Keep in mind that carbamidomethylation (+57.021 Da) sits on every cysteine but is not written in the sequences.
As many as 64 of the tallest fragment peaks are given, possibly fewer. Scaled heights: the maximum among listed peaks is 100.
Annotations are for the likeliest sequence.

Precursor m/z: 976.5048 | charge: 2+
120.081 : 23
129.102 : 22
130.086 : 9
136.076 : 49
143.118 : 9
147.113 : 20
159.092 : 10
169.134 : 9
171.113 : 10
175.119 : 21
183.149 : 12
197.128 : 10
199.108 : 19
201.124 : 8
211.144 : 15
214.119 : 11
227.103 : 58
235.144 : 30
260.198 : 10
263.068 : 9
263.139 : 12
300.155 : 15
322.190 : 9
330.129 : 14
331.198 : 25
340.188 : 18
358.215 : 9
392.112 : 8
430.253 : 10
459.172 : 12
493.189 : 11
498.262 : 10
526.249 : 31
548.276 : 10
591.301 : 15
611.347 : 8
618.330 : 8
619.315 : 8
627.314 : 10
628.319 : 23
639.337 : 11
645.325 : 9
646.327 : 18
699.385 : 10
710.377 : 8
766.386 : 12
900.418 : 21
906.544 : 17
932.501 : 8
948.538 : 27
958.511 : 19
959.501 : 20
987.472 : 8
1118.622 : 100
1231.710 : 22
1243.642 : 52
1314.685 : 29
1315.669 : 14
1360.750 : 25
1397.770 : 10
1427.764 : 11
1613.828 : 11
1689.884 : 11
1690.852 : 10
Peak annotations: {"y1 +K": 147.113, "y2 +L": 260.198, "y5 +DTD": 591.301, "y8 +ELV": 932.501, "y11 +PDV": 1243.642, "y12 +A": 1314.685, "y13 +I": 1427.764, "b2 +PE": 227.103, "b3 +I": 340.188, "y1-18": 129.102, "y1-17": 130.086, "a2": 199.108, "int(EIG)": 300.155}
Putative peptide: PEIGQIAPDVELVDTDLK
Match confidence: 90%
Elemental formula: C86H142N20O31 | Theoretical neutral mass: 1951.0150 Da | Precursor error: -10.2 ppm | Explained intensity: 26% | Bond coverage: 9 of 17 | Measured neutral mass: 1950.995 Da | Cleavage: one end was not made by the enzyme | Stretches of unproven order: P1-E2, G4-Q5, P8-V10, E11-V13, D14-D16

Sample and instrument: Conditions of this sample: organism: Metallosphaera javensis; material: whole cells; treatment: none (host monoculture). Digestion of the proteins employed trypsin. MS/MS on Orbitrap Exploris 480, fragmentation by HCD.